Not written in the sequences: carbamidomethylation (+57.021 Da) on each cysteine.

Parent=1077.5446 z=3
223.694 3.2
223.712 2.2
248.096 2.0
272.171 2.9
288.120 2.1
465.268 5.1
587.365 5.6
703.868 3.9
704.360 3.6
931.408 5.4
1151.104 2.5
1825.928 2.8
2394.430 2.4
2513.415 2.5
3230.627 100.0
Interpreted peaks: y4 587.365 | y7++ 465.268 | y11++ 703.868 | b7 931.408 | p 3230.627
ID: MWIRDNDLVLVAPWDFQSDRADIIWR
Est. probability: 60%
Next best: none close
Measured neutral mass: 3229.612 Da

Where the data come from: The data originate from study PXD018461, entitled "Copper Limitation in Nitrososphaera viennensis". Source organism: Nitrososphaera viennensis EN76. Sample conditions: strain: EN76; material: cells; treatment: copper limitation (TETA chelator); time: 13 days; extract: TRIzol protein extract. Digestion of the proteins employed trypsin. Acquisition was done on Q Exactive Plus. The peak lists were processed by MaxQuant, which moves fragments of known charge to their 1+ m/z.